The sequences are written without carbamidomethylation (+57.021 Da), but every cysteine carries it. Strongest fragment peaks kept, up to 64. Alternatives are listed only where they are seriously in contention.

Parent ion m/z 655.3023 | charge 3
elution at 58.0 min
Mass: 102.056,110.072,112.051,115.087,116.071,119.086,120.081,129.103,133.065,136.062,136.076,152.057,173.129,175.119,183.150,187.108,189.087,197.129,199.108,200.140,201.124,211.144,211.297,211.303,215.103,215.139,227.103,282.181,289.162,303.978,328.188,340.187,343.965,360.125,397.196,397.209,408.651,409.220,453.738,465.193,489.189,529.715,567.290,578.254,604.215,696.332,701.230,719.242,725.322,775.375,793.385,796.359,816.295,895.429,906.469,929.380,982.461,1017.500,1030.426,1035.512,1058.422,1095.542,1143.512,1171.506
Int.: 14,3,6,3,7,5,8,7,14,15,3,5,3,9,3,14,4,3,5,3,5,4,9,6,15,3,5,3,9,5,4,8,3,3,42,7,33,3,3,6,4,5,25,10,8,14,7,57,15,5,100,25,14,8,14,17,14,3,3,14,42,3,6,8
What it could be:
- RCGDDDPLELPEGTSFR: 0.99
Mods: only the fixed ones
Precursor error: +5.6 ppm
Explained intensity: 69%
From protein: Purine-rich element-binding protein gamma (Purg, Q8R4E6)
Protein positions: 255-271
Observed mass: 1962.885 Da
Residues whose order the peaks leave open: R1-D4, G13-T14, S15-F16
Fragment ions:
102.06: E immonium
120.08: F immonium
175.12: y1
183.15: int PL-CO
189.09: int TS
199.11: int PE-CO
211.14: int PL
227.10: int PE
340.19: int PLE
360.13: b6 2+
397.20: y7 2+
397.21: int LPEG
408.65: b7 2+
409.22: y3
453.74: y8 2+
465.19: b8 2+
489.19: b4
529.72: b9 2+
567.29: y5
604.22: b5
696.33: y6
701.23: b6-H2O
719.24: b6
775.38: y7-H2O
793.39: y7
816.30: b7
906.47: y8
929.38: b8
1017.50: y9-H2O
1030.43: a9
1035.51: y9
1058.42: b9
1143.51: a10
1171.51: b10

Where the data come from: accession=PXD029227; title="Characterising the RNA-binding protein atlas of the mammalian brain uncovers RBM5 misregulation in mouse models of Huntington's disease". The sample was prepared from Mus musculus. Brain hemispheres were dissociated to single cells, UV254-cross-linked or not, lysed in GndHCl and LysC-digested. Lysates were pre-cleared with empty beads (some samples), pulled down with oligo(dT), RNase-treated and trypsin-digested. Peptides were desalted on SCX/C18 StageTips and run by nanoLC-MS/MS on a Q Exactive HF with HCD DDA top12. Sample details: material: brain hemisphere dissociated cells; genotype: wild type (R6/2 littermate); treatment: UV cross-linked (254 nm); extract: oligo(dT) pull-down of RNA-bound peptides; method: Q Exactive HF, C18 nanoLC, DDA. Digestion enzyme: trypsin. Fragmentation: HCD.